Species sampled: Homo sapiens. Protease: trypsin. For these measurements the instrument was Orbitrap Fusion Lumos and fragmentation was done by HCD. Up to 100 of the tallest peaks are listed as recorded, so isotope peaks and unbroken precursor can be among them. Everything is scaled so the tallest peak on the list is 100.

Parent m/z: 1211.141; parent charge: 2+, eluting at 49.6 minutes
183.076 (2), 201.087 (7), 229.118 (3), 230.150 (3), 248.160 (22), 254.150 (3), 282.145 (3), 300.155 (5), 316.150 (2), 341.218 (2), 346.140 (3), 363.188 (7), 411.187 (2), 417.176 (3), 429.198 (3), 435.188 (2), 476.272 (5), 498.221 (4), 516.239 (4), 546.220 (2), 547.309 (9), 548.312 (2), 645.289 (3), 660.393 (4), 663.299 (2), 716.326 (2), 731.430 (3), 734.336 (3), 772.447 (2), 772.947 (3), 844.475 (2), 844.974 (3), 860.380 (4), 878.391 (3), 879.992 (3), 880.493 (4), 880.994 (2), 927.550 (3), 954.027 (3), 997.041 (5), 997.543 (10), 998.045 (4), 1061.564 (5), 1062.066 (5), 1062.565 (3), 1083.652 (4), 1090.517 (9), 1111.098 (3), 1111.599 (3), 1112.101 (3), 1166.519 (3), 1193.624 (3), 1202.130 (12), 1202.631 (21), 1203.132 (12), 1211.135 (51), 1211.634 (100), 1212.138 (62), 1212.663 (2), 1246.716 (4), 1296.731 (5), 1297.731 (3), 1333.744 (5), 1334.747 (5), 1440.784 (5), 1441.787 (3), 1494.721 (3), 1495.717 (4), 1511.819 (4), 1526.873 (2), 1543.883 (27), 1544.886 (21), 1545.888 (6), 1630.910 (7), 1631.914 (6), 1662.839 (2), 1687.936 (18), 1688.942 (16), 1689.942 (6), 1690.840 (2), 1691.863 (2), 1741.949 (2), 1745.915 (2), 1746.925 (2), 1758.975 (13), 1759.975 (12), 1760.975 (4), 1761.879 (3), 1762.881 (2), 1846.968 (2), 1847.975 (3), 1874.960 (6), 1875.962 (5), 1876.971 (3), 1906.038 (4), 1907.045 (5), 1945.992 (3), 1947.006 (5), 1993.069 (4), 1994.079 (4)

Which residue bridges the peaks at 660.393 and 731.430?
Spacing 71.037 -> alanine (A), residue mass 71.037.

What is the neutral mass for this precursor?
A neutral mass of 2420.267 Da follows from (m/z − 1.00728) × 2.

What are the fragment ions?
248.160  y2 +TK
363.188  y3 +D
476.272  y4 +L
547.309  y5 +A
660.393  y6 +I
731.430  y7 +A
927.550  y9 +PV
1083.652  y10 +R
1246.716  y11 +Y
1333.744  y12 +S
1543.883  y14 +PL
772.447  y14^2+
1630.910  y15 +S
1687.936  y16 +G
844.475  y16^2+
1758.975  y17 +A
879.992  y17^2+
1906.038  y18 +F
1993.069  y19 +S
997.041  y19^2+
1061.564  y20^2+ +E
1111.098  y21^2+ +V
201.087  b2 +EA
300.155  b3 +V
429.198  b4 +E
663.299  b6 +SF
734.336  b7 +A
878.391  b9 +GS
1494.721  b14
1690.840  b16 +PV
1761.879  b17 +A
1874.960  b18 +I
1945.992  b19 +A
230.150  y2-H2O
1741.949  y17-NH3
183.076  b2-H2O
282.145  b3-H2O
411.187  b4-H2O
498.221  b5-H2O
645.289  b6-H2O
716.326  b7-H2O
860.380  b9-H2O
1662.839  a16
1846.968  a18
1202.130  p-H2O^2+
1202.631  p-NH3^2+
1211.135  p^2+
229.118  VE internal
316.150  VES internal
435.188  ESFA internal
548.312  y5 M+1
772.947  y14^2+ M+1
844.974  y16^2+ M+1
880.493  y17^2+ M+1
880.994  y17^2+ M+2
997.543  y19^2+ M+1
998.045  y19^2+ M+2
1062.066  y20^2+ M+1
1062.565  y20^2+ M+2
1111.599  y21^2+ M+1
1112.101  y21^2+ M+2
1203.132  p-NH3^2+ M+1
1211.634  p^2+ M+1
1212.138  p^2+ M+2
1334.747  y12 M+1
1495.717  b14 M+1
1544.886  y14 M+1
1545.888  y14 M+2
1631.914  y15 M+1
1688.942  y16 M+1
1689.942  y16 M+2
1759.975  y17 M+1
1760.975  y17 M+2
1762.881  b17 M+1
1847.975  a18 M+1
1875.962  b18 M+1
1876.971  b18 M+2
1907.045  y18 M+1
1947.006  b19 M+1
1994.079  y19 M+1

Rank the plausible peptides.
#1 EAVESFAGSPLSYRPVAIALDTK - almost certain, 99%

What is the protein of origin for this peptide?
Pyruvate kinase PKLR (PKLR, P30613), residues 136 to 158.

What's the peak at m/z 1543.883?
m/z 1543.883 represents y14, namely the last 14 residues (PLSYRPVAIALDTK), charge 1+.